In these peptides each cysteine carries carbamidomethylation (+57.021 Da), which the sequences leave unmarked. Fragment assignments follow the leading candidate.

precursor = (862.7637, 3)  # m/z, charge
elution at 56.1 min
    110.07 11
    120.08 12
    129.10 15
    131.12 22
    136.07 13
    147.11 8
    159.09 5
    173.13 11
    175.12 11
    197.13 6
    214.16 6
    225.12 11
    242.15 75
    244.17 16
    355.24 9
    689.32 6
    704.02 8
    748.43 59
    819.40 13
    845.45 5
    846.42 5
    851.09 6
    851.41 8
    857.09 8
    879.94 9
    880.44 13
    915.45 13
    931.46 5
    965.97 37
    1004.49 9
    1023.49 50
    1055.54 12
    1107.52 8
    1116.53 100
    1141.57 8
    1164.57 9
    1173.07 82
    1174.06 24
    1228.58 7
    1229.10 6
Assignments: 175.12: y_1; 689.32: y_5; 1004.49: y_8; 1141.57: y_9; 851.41: y_13(2+); 879.94: y_14(2+); 915.45: y_15(2+); 965.97: y_16(2+); 1023.49: y_17(2+); 1116.53: y_18(2+); 1173.07: y_19(2+); 242.15: b_2; 355.24: b_3; 1107.52: y_18-18(2+); 1164.57: y_19-17(2+); 1228.58: y_20-17(2+); 225.12: b_2-17; 214.16: a_2; 857.09: precursor-17(3+); 110.07: H immonium; 120.08: F immonium; 136.07: Y immonium; 159.09: W immonium; 880.44: y_14(2+) iso1
Peptide matches:
#1 LQIWDTAGQERFHTITTSYYR, 99%
Modified residues: none; Molecular formula: C117H172N32O35; Calculated monoisotopic mass: 2585.2663 Da; Error: +1.2 ppm; Bond coverage: 11 of 20

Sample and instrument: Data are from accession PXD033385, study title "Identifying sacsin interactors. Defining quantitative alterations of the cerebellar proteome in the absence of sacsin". Species listed for the study: Homo sapiens and Mus musculus. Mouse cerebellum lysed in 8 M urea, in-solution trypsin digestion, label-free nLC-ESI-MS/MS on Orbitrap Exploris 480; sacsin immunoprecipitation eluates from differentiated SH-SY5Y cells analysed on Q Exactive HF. The digest was prepared with trypsin. For these spectra the fragmentation method was HCD.